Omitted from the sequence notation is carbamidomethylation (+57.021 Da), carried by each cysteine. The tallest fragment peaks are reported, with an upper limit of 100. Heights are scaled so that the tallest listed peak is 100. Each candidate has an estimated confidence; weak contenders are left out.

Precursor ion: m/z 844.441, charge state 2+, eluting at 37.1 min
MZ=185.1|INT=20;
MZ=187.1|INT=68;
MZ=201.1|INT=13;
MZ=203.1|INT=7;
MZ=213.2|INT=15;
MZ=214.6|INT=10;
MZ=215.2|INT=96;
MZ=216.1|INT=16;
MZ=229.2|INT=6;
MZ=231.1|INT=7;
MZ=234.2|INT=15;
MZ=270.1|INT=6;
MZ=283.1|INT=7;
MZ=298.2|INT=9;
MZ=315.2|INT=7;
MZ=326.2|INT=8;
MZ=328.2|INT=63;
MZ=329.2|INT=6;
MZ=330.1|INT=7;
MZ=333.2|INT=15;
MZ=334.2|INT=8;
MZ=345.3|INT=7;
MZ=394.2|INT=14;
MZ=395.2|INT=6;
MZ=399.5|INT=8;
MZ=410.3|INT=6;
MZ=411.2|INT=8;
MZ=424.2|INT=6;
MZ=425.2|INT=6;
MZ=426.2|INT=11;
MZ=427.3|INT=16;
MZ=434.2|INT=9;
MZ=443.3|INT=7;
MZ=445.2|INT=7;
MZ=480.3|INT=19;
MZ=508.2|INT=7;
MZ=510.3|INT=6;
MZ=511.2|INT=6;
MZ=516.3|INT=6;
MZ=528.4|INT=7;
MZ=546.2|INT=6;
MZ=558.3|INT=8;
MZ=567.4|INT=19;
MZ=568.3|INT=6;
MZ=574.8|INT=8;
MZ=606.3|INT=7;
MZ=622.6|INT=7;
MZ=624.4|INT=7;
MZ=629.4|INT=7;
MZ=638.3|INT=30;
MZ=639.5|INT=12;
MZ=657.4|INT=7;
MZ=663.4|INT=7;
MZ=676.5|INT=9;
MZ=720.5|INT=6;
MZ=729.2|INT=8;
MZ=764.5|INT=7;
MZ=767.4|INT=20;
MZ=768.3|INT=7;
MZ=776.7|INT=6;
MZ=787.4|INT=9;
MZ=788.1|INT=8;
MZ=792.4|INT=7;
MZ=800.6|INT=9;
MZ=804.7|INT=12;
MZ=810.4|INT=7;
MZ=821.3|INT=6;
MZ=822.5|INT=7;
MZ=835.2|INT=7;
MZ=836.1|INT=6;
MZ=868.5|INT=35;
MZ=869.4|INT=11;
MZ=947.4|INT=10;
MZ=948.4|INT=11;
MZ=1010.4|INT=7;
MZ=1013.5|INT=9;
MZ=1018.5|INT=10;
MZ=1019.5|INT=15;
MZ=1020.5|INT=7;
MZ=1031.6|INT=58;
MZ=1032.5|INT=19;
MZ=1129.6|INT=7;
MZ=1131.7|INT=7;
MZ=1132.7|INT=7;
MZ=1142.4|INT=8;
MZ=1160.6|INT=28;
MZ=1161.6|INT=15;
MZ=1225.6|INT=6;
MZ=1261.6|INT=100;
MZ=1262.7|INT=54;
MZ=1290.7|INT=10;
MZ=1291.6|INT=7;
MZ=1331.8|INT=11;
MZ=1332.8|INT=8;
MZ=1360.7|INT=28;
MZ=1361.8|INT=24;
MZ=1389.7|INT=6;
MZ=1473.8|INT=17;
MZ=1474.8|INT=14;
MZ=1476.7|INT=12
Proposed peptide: TLLVTEYTEASFVSK
ID confidence: 0.99
PTMs: none | Calculated monoisotopic mass: 1686.8716 Da | Cleavages seen: 12 of 14 | Order not shown by the fragments: T1-L2, S14-K15
Identified fragments:
1261.6 y11
215.2 b2
187.1 a2
328.2 b3
1031.6 y9
1262.7 y11 13C
868.5 y8
638.3 y6
1160.6 y10
1360.7 y12
1361.8 y12 13C
767.4 y7
480.3 y4
567.4 y5
1473.8 y13
427.3 b4
333.2 y3
1161.6 y10 13C
234.2 y2
1474.8 y13 13C
869.4 y8 13C
1013.5 y9-H2O
657.4 b6
629.4 a6
528.4 b5
768.3 y7 13C
315.2 y3-H2O
516.3 y9++
510.3 b5-H2O
568.3 y5 13C

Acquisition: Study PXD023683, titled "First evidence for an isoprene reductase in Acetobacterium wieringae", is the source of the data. The digest was prepared with trypsin. Tandem mass spectra were obtained on Orbitrap Fusion Lumos by means of HCD fragmentation. Fragment tolerance: 0.5 m/z.